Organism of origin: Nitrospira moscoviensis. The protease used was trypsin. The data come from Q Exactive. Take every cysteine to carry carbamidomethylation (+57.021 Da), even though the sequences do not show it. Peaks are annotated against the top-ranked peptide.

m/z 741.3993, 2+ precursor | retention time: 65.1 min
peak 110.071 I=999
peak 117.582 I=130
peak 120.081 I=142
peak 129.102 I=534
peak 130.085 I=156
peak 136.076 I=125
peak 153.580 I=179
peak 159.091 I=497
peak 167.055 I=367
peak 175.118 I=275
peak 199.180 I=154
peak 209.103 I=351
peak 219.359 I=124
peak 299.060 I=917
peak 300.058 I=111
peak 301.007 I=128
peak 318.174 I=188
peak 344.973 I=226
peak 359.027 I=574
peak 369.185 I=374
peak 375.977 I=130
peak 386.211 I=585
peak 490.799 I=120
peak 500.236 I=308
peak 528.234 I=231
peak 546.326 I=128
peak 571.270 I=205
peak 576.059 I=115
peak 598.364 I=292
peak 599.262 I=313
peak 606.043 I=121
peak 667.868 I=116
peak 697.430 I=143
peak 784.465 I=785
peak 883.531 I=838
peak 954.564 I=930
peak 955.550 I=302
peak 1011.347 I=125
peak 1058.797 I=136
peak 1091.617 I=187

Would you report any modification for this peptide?
The answer is no.

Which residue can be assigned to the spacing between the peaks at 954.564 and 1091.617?
The two peaks differ by 137.053; this matches histidine (H), residue mass 137.059.

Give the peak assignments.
{"immonium H": 110.071, "immonium F": 120.081, "immonium W": 159.091, "y1": 175.118, "internal HA": 209.103, "y4-NH3": 369.185, "y4": 386.211, "a4": 500.236, "b4": 528.234, "y11^2": 546.326, "a5": 571.270, "y6": 598.364, "b5": 599.262, "y13^2": 667.868, "y7": 697.430, "y8": 784.465, "y9": 883.531, "y10": 954.564, "y11": 1091.617}

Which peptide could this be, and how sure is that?
1) FGWHAVSVIVPGGR | 0.99

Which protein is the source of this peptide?
IrrE N-terminal-like domain-containing protein (NITMOv2_2936, A0A0K2GEG0), residues 67 to 80.

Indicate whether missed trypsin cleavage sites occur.
Missed sites: 0.

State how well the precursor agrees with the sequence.
The error is -6.7 ppm, given a calculated m/z of 741.4042.